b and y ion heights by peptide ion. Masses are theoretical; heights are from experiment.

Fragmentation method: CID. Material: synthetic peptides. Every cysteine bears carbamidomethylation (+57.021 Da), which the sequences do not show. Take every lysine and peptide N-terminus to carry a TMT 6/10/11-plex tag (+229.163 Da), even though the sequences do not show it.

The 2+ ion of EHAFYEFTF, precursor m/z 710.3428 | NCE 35
BEGIN PEAKS
1. 267.134: I = 7 y2
2. 357.692: I = 3 b4++
3. 359.213: I = 1 b1
4. 414.202: I = 6 y3
5. 439.224: I = 7 b5++
6. 496.272: I = 6 b2
7. 503.745: I = 84 b6++
8. 543.245: I = 3 y4
9. 567.309: I = 15 b3
10. 577.279: I = 100 b7++
11. 627.803: I = 78 b8++
12. 714.377: I = 7 b4
13. 853.377: I = 3 y6
14. 877.441: I = 21 b5
15. 1006.483: I = 30 b6
16. 1153.552: I = 18 b7
END PEAKS

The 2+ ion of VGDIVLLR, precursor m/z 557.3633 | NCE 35
BEGIN PEAKS
1. 175.119: I = 11 y1
2. 288.203: I = 3 y2
3. 329.239: I = 9 b1
4. 386.260: I = 3 b2
5. 401.287: I = 3 y3
6. 500.355: I = 8 y4
7. 501.287: I = 99 b3
8. 613.440: I = 100 y5
9. 614.371: I = 37 b4
10. 713.440: I = 39 b5
11. 728.466: I = 3 y6
12. 785.488: I = 27 y7
13. 826.524: I = 44 b6
14. 939.608: I = 25 b7
END PEAKS

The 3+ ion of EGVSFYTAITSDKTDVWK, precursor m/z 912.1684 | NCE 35
BEGIN PEAKS
1. 359.213: I = 13 b1
2. 376.276: I = 47 y1
3. 515.303: I = 13 b3
4. 562.355: I = 20 y2
5. 602.335: I = 13 b4
6. 617.882: I = 100 y6++
7. 661.423: I = 60 y3
8. 675.395: I = 20 y7++
9. 718.911: I = 27 y8++
10. 749.403: I = 27 b5
11. 769.435: I = 27 y9++
12. 776.450: I = 13 y4
13. 825.977: I = 27 y10++
14. 861.496: I = 87 y11++
15. 877.498: I = 33 y5
16. 929.504: I = 20 b13++
17. 980.027: I = 20 b14++
18. 993.551: I = 20 y13++
19. 1013.514: I = 13 b7
20. 1037.541: I = 73 b15++
21. 1084.551: I = 20 b8
22. 1087.075: I = 33 b16++
23. 1110.601: I = 13 y15++
24. 1160.135: I = 13 y16++
25. 1180.115: I = 13 b17++
26. 1188.646: I = 33 y17++
27. 1197.635: I = 20 b9
28. 1298.683: I = 7 b10
29. 1349.783: I = 13 y7
30. 1436.815: I = 7 y8
31. 1500.742: I = 27 b12
32. 1537.863: I = 7 y9
END PEAKS